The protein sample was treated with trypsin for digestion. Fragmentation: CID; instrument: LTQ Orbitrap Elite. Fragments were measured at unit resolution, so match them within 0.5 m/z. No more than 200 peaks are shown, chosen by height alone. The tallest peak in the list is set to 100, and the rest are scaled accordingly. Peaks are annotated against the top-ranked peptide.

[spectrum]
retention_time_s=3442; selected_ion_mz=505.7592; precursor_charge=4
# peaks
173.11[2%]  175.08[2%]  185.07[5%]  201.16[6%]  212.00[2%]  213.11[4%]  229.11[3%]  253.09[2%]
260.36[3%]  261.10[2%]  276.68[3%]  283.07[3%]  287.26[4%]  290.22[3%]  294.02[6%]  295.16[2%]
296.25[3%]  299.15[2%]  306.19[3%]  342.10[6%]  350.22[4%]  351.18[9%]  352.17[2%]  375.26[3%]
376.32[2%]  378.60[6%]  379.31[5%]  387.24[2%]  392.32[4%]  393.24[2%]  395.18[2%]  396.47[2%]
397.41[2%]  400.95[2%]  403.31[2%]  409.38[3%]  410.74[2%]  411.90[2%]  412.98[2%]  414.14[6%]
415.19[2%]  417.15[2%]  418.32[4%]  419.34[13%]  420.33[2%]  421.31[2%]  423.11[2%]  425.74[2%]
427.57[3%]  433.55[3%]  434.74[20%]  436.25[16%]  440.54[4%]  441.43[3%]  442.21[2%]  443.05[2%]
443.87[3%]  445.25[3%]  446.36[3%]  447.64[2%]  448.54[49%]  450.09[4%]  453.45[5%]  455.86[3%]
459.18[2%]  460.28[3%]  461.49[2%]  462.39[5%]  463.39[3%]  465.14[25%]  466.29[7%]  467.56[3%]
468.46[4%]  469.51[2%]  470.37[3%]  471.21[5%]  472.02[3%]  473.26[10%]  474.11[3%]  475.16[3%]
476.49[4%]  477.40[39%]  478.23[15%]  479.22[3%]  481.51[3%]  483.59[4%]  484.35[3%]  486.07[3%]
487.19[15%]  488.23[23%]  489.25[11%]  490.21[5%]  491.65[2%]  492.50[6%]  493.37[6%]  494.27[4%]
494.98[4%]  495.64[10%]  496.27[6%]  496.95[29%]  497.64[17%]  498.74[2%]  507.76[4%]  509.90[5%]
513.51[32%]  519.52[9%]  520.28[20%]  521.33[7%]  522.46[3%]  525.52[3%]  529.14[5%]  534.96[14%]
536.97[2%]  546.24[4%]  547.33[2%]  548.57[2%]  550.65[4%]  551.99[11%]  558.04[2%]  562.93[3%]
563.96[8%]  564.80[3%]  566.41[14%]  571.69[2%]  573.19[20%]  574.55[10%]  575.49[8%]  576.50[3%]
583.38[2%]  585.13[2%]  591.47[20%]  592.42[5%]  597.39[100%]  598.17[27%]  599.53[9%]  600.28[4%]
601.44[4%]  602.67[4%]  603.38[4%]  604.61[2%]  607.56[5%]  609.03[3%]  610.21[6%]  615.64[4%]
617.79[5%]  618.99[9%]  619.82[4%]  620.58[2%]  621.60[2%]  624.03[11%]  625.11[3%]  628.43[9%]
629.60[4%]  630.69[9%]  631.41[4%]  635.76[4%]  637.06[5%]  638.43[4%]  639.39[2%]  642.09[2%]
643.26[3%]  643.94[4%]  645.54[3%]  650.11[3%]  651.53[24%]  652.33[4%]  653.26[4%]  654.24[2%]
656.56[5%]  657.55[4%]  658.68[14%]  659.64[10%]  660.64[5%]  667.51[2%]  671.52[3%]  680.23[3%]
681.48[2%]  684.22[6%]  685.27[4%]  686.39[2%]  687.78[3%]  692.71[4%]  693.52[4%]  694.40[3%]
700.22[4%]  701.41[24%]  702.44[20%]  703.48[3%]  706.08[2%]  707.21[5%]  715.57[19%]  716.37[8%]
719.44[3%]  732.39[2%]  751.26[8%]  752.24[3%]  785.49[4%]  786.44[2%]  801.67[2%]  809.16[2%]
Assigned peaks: 419.34 y3, 520.28 y4, 591.47 y5, 628.43 b5, 651.53 b10++, 715.57 b11++, 477.40 b11+++, 751.26 b12++, 701.41 y6-H2O, 513.51 y12-H2O+++, 465.14 b4 or y11+++, 566.41 b9++ or y9-H2O++, 420.33 y3 isotope, 521.33 y4 isotope, 592.42 y5 isotope, 629.60 b5 isotope
Best hit: IVHDYKDIFK[Acetyl]QATEDR
Probability correct: 98%
Mods: acetylation on K10
Precursor neutral mass: 2019.008 Da
Order taken from the database: I1-Y5, K6-K10, E14-R16